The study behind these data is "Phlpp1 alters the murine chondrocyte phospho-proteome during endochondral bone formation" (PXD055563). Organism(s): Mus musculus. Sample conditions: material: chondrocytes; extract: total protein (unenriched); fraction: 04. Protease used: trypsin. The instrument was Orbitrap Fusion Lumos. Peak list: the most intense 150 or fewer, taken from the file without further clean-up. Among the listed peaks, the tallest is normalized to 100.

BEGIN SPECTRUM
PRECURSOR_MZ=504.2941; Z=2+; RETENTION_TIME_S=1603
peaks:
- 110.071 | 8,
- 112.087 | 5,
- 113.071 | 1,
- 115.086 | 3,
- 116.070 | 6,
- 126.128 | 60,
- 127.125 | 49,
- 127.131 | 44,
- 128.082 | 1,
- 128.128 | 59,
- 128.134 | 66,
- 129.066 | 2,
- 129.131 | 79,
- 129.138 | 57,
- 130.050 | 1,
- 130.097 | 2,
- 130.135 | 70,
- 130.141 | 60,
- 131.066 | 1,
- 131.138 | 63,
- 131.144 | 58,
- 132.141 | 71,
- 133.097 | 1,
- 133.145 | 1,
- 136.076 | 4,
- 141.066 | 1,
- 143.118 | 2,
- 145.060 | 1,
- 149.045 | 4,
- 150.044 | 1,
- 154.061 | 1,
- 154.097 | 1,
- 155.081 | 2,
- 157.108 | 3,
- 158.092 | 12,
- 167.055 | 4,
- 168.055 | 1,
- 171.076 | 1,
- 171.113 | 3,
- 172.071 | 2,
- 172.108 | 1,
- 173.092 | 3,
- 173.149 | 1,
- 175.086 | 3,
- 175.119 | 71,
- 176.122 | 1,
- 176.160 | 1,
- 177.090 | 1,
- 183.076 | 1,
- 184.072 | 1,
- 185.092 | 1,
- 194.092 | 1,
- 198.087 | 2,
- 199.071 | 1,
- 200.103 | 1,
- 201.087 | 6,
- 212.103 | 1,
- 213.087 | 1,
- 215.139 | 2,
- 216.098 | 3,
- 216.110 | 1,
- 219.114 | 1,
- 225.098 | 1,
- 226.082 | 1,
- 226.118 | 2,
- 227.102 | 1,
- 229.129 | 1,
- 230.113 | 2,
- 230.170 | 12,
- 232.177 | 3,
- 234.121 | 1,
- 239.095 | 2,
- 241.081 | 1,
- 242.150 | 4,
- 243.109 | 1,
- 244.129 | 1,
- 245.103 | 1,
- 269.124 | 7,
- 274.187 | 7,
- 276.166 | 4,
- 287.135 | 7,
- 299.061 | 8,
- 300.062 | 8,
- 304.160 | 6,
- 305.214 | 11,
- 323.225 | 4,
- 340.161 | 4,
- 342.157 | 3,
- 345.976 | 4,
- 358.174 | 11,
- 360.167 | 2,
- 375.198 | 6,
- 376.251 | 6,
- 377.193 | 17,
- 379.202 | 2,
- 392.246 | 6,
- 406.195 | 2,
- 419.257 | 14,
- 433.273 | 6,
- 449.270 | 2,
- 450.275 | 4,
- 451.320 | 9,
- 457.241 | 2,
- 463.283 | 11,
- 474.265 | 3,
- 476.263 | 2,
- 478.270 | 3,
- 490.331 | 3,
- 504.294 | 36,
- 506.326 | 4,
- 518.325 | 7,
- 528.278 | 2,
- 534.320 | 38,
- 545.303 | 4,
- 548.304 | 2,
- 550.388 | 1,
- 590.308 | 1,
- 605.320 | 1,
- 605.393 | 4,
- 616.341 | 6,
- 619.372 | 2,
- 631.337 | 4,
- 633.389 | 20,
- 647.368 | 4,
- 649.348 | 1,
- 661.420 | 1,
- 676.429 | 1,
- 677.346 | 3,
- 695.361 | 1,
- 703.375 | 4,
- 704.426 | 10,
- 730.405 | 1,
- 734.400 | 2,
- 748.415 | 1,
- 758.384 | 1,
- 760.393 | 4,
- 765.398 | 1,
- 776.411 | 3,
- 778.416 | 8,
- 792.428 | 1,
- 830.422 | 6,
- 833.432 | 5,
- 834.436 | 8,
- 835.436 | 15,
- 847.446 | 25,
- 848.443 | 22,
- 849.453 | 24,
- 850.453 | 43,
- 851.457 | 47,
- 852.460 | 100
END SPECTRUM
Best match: [TMTpro]-SAAVAER (confidence 99%)
Modified residues: a TMTpro tag on the N-terminus | Theoretical neutral mass: 1006.5732 Da | Error: +0.4 ppm | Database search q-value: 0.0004 | Protein: E3 ubiquitin-protein ligase TRIM47 (Trim47, Q8C0E3) | Residues: 262-268 | Neutral mass: 1006.574 Da
Fragment assignments:
* 112.09 = imm R-NH3
* 126.13 = reporter ion
* 127.13 = reporter ion
* 127.13 = reporter ion
* 128.13 = reporter ion
* 128.13 = reporter ion
* 129.13 = reporter ion
* 129.14 = reporter ion
* 130.14 = reporter ion
* 130.14 = reporter ion
* 131.14 = reporter ion
* 131.14 = reporter ion
* 132.14 = reporter ion
* 133.15 = reporter ion
* 157.11 = y1-H2O
* 158.09 = y1-NH3
* 175.12 = y1
* 176.12 = y1 13C
* 242.15 = AAV internal
* 287.14 = y2-NH3
* 304.16 = y2
* 305.21 = tag ion
* 358.17 = y3-NH3
* 375.20 = y3
* 392.25 = b1
* 457.24 = y4-NH3
* 463.28 = b2
* 474.27 = y4
* 504.29 = p++
* 506.33 = a3
* 528.28 = y5-NH3
* 534.32 = b3
* 545.30 = y5
* 605.39 = a4
* 616.34 = y6
* 633.39 = b4
* 676.43 = a5
* 704.43 = b5